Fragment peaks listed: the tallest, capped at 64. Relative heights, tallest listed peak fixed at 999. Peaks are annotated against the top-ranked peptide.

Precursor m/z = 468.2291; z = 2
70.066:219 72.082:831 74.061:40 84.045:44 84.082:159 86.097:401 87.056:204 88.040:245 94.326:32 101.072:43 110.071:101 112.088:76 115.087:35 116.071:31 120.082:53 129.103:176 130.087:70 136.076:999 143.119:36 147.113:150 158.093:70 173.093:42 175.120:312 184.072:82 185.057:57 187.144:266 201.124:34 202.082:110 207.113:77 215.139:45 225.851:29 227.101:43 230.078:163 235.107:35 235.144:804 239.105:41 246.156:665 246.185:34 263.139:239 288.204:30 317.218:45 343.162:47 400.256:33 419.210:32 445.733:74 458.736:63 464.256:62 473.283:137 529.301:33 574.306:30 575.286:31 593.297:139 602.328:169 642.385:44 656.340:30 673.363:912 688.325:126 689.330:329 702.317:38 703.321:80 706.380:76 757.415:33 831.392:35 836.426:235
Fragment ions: {"147.113": "y(1) +K", "317.218": "y(3) +GI", "464.256": "y(4) +M(+15.99)", "593.297": "y(5) +E", "706.380": "y(6) +L", "230.078": "b(2) +ND", "343.162": "b(3) +L", "129.103": "y(1)-18", "130.087": "y(1)-17", "400.256": "y(4)-64", "529.301": "y(5)-64", "575.286": "y(5)-18", "642.385": "y(6)-64", "87.056": "a(1)", "202.082": "a(2)", "84.045": "immonium E-18", "84.082": "immonium K-17", "86.097": "immonium L/I", "88.040": "immonium D"}
Shortlist:
  NDLEM(+15.99)GIK | 0.99
PTMs: oxidation on M5; Molecular formula: C38H66N10O15S; Monoisotopic mass: 934.4430 Da; Precursor error: +0.7 ppm; Intensity explained: 22%; Bond coverage: 5 of 7; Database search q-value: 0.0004; From protein: Target of EGR1 protein 1 (TOE1, Q96GM8); Taxon: Homo sapiens; Observed mass: 934.444 Da
Apparently also in the isolation window: VYAENAIR/2 at m/z 468.25, with y(1) 175.120, b(2) 263.139, y(2) 288.204, y(4) 473.283, y(5) 602.328, y(6) 673.363, y(7) 836.426

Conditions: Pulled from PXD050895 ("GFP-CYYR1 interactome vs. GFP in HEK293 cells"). Derived from Homo sapiens. Experimental condition: strain: HEK293; material: cell lysate; extract: GFP-Trap affinity pull-down. The enzyme used for digestion was trypsin. Instrument = Q Exactive HF-X; fragmentation = HCD.